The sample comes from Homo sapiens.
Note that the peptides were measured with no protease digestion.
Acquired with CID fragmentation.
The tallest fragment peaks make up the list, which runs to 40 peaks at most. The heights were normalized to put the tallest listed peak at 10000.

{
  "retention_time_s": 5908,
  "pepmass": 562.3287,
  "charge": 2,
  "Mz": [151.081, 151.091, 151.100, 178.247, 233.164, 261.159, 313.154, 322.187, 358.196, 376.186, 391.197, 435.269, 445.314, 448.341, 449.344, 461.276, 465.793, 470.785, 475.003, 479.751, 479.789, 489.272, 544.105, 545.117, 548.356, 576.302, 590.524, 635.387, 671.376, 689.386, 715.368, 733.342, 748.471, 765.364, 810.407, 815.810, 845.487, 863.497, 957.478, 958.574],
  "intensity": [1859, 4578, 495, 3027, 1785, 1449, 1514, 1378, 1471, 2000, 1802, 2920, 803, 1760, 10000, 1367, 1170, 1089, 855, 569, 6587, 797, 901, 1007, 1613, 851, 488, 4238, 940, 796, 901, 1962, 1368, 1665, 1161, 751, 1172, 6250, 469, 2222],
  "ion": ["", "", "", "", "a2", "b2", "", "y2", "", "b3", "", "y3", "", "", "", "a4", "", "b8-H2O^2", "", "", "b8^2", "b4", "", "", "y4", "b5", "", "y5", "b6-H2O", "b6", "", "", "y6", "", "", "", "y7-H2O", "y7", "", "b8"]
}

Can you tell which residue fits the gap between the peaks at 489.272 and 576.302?
They sit 87.030 apart, and that matches serine (S) (residue mass 87.032).

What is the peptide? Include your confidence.
FLDLSIIRF, 99%

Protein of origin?
Zinc finger MYM-type protein 1 (ZMYM1, Q5SVZ6), residues 749 to 757.

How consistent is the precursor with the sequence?
Using the theoretical m/z of 562.3291, one obtains an error of -0.8 ppm.

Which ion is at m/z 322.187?
The annotation at m/z 322.187 is y2, which stands for the last 2 residues (RF), charge 1+.